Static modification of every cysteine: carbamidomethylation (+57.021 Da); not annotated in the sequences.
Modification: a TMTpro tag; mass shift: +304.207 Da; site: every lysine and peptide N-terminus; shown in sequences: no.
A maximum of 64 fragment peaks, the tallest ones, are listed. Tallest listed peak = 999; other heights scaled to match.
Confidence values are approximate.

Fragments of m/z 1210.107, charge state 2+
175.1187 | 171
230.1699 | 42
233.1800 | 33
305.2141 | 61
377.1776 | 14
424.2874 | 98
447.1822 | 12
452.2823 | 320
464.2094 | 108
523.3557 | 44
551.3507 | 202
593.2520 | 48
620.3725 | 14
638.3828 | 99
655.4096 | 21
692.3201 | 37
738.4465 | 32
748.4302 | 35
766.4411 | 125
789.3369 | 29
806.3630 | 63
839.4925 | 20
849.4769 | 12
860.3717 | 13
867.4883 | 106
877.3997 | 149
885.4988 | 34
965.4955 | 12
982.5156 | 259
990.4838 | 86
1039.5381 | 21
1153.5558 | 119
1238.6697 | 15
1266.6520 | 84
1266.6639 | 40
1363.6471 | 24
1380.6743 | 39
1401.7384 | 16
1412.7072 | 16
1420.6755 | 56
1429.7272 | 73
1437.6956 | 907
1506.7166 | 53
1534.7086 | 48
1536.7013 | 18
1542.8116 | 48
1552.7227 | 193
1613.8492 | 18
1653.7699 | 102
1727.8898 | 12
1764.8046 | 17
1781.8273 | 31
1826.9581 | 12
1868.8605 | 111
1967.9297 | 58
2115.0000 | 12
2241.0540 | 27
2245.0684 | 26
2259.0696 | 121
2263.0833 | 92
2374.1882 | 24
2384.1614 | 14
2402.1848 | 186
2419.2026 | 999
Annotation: 175.1187 = y1 | 377.1776 = y3 | 464.2094 = y4 | 593.2520 = y5 | 692.3201 = y6 | 806.3630 = y7 | 877.3997 = y8 | 990.4838 = y9 | 1153.5558 = y10 | 1380.6743 = y12 | 1437.6956 = y13 | 1552.7227 = y14 | 1653.7699 = y15 | 1781.8273 = y16 | 1868.8605 = y17 | 1967.9297 = y18 | 452.2823 = b1 | 551.3507 = b2 | 638.3828 = b3 | 766.4411 = b4 | 867.4883 = b5 | 982.5156 = b6 | 1039.5381 = b7 | 1266.6639 = b9 | 1429.7272 = b10 | 1542.8116 = b11 | 1613.8492 = b12 | 1727.8898 = b13 | 1826.9581 = b14 | 447.1822 = y4-NH3 | 789.3369 = y7-NH3 | 860.3717 = y8-NH3 | 1363.6471 = y12-NH3 | 1420.6755 = y13-NH3 | 1534.7086 = y14-H2O | 1764.8046 = y16-NH3 | 620.3725 = b3-H2O | 748.4302 = b4-H2O | 849.4769 = b5-H2O | 965.4955 = b6-NH3 | 1412.7072 = b10-NH3 | 424.2874 = a1 | 523.3557 = a2 | 738.4465 = a4 | 839.4925 = a5 | 1238.6697 = a9 | 1401.7384 = a10 | 2419.2026 = prec | 305.2141 = whole tag
Proposed peptide: FVSQTN[Deamidated]GNLYIANVESSDR
P(correct): 99%
PTMs: deamidation on N6; Molecular formula: C98[13C]7H164N26[15N]2O37; Theoretical neutral mass: 2418.1988 Da; Bond coverage: 16 of 18; Protein match: Contactin-1 (Cntn1, Q63198); Position in protein: 188-206; Taxon: Rattus norvegicus; Measured neutral mass: 2418.199 Da; Order taken from the database: N8-L9, S17-D18

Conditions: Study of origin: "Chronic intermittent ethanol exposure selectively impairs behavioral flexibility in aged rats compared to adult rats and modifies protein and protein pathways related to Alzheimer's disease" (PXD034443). The sample analysed here came from Rattus norvegicus. The sample: material: hippocampus; time: aged (70 weeks old at start); tmt mix: ethanol gavage and water gavage rats; fraction: 23. Digest: trypsin. Instrument used: Q Exactive HF.